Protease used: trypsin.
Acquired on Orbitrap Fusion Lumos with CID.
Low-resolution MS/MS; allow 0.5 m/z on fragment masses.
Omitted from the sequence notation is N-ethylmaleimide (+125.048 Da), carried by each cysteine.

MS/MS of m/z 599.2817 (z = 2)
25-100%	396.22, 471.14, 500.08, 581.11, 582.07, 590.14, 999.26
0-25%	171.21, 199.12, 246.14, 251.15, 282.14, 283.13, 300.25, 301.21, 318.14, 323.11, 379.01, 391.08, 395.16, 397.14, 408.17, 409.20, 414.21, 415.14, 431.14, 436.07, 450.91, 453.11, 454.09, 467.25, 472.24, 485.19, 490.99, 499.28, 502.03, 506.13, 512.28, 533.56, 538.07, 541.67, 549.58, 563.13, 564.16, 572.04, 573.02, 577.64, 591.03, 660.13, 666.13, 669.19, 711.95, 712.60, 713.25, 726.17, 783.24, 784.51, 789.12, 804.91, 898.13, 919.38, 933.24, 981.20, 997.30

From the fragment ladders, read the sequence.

The precursor's neutral mass is 1196.549 Da, given m/z 599.2817 and charge 2+.

The y ions, taken from the C-terminus, build up from water plus a proton (19.018):
y2 246.14: +227.12 = possibly A + R, or K/Q + V, or L/I + N (order not shown)
y3 409.20: +163.06 = Y
y4 538.07: +128.87 = E
y5 669.19: +131.12 = M
y6 726.17: +56.98 = G
y7 783.24: +57.07 = G
y8 898.13: +114.89 = D
y9 999.26: +101.13 = T
Delta mass, final y ion to intact peptide (MH+): 198.30 = possibly P + T, or V + V (order not shown)

The b series is read from the N-terminus and starts from a proton (1.007):
b2 199.12: +198.11 = possibly P + T, or V + V (order not shown)
b3 300.25: +101.13 = T
b 660.13: +359.88 = a stretch that the mass alone does not identify
b 789.12: +128.99 = E
Final b -> MH+ less water: 390.43 = a stretch that the mass alone does not identify

Reading, N- to C-terminus: [198.11 Da]TDGGMEY[227.12 Da] (unresolved stretches are given as masses).

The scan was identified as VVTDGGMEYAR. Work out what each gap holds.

- VV: calculated 198.137, observed 198.11
- AR: calculated 227.138, observed 227.12
Total: 1196.550 Da calculated, 1196.549 Da from the precursor.

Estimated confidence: 99%
Peak labels: y2 = 246.14, y3 = 409.20, y4 = 538.07, y5 = 669.19, y6 = 726.17, y7 = 783.24, y8 = 898.13, y9 = 999.26, y9^2 = 500.08, b2 = 199.12, b3 = 300.25, b7 = 660.13, b8 = 789.12, y3-H2O = 391.08, y9-H2O = 981.20, b3-H2O = 282.14, precursor-H2O^2 = 590.14